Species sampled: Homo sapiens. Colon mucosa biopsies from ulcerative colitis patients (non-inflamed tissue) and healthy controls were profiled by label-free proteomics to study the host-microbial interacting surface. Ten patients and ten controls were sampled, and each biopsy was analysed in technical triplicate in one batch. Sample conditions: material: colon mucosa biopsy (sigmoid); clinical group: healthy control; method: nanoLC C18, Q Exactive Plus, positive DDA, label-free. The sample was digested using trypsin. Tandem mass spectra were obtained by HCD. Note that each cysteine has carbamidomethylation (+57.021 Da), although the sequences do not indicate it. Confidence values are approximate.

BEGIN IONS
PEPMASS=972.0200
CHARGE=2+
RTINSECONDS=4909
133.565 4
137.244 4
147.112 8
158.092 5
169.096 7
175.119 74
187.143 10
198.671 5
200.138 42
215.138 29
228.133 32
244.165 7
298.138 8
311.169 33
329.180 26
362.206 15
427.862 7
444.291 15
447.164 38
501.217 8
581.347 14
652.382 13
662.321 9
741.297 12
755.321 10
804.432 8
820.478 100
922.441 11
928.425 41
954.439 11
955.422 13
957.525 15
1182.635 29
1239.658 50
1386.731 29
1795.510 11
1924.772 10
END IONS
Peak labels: 175.12 -> y1, 444.29 -> y4, 581.35 -> y5, 652.38 -> y6, 820.48 -> y8, 957.53 -> y9, 1182.64 -> y11, 1239.66 -> y12, 1386.73 -> y13, 228.13 -> b2, 329.18 -> b3, 158.09 -> y1-NH3, 311.17 -> b3-H2O, 200.14 -> a2, 169.10 -> internal PA, 187.14 -> internal IT-CO, 215.14 -> internal IT
ID: NITLNFGPQHPAAHGVLR with an M+1 precursor - 80%; else NITLN[+0.9840]FGPQHPAAHGVLR - 10%
Either deamidation, or the instrument picked a heavier isotope.
Organism: Homo sapiens
Neutral mass: 1942.025 Da (M+1 peak)